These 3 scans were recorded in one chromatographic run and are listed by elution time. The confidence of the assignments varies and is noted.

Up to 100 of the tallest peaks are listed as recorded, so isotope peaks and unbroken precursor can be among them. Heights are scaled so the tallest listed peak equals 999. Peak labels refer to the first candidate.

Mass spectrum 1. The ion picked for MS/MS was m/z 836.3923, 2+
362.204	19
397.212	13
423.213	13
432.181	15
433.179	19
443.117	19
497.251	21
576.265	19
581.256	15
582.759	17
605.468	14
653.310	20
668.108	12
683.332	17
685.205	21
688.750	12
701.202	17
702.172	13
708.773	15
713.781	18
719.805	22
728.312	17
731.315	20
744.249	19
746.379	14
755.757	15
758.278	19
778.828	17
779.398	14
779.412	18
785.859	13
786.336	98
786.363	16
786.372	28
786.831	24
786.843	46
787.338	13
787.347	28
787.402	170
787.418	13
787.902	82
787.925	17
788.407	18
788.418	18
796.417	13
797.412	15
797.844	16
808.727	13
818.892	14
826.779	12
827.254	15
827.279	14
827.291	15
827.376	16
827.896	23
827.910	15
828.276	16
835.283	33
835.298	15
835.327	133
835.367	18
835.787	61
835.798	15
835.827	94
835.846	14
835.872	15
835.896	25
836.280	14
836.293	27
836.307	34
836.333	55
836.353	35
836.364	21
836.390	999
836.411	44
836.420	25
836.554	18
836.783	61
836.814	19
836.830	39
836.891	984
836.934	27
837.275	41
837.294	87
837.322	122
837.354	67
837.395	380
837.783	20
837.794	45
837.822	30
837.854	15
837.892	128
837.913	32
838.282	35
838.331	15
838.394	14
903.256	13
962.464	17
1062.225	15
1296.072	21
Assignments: 746.379 is y6 | 785.859 is y13^2 | 786.363 is y13^2 iso1 | 787.402 is precursor-H3PO4^2 | 787.902 is precursor-H3PO4^2 iso1 | 788.407 is precursor-H3PO4^2 iso2 | 827.376 is precursor-H2O^2 | 836.390 is precursor^2 | 962.464 is y8
Shortlist:
  TRLS(ph)TASEETVQNR (75%)
  TRLST(ph)ASEETVQNR (15%)
  T(ph)RLSTASEETVQNR (10%)
Positional isomers that this scan does not fully resolve.
Protein's organism: Homo sapiens

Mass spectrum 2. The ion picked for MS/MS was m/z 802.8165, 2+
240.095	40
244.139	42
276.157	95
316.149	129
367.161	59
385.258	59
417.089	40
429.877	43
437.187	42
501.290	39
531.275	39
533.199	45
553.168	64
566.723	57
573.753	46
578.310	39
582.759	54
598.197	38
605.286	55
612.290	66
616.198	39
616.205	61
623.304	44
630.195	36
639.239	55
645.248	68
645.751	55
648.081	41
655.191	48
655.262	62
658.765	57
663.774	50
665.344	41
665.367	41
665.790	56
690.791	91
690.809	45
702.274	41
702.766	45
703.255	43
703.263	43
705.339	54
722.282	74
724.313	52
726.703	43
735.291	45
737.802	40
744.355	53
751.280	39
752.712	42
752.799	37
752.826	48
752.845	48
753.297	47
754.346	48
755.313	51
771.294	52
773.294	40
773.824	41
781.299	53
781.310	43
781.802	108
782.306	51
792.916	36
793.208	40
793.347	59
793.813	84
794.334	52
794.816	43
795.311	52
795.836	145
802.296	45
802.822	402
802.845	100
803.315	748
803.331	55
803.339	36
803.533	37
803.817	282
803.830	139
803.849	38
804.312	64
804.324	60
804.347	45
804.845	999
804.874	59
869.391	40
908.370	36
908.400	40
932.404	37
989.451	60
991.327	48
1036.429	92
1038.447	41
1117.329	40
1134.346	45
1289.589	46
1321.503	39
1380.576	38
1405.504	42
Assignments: 316.149 is b3 | 385.258 is y3 | 598.197 is b5-H2O | 616.205 is b5 | 645.248 is y10^2 | 645.751 is y10^2 iso1 | 702.766 is y11^2 | 703.263 is y11^2 iso1 | 744.355 is y6 | 793.813 is precursor-H2O^2 | 802.822 is precursor^2 | 989.451 is y8
Shortlist:
  TVDGY(ph)MNEDDLPR (90%)
Mass error: -2.6 ppm | Cleavages seen: 5 of 12 | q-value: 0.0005 | Protein's organism: Homo sapiens

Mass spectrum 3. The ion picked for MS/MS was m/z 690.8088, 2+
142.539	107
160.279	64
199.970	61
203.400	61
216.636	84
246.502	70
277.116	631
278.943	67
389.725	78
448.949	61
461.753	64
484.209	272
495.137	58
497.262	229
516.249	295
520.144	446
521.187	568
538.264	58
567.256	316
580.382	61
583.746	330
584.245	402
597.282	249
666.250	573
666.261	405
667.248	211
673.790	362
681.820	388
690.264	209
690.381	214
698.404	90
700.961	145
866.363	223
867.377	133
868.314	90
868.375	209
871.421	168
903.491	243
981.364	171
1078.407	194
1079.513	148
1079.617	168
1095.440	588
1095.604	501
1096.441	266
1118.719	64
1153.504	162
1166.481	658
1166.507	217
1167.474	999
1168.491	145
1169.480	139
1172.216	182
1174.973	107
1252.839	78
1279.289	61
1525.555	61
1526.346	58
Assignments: 583.746 is y9^2 | 584.245 is y9^2 iso1 | 666.250 is y4 | 667.248 is y4 iso1 | 866.363 is y6 | 1078.407 is y8-NH3 | 1095.440 is y8 | 1096.441 is y8 iso1 | 1166.481 is y9
Shortlist:
  TLANDSIFEY(ph)K (90%)
Mass error: +1.5 ppm | Cleavages seen: 4 of 10 | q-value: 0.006 | Protein's organism: Homo sapiens

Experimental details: Organism: Homo sapiens. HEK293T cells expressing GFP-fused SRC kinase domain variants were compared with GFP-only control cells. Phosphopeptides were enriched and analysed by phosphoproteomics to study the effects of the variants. Experimental condition: strain: HEK293T; material: cell lysate; extract: TiO2 phosphopeptide enrichment. Digestion protease: trypsin.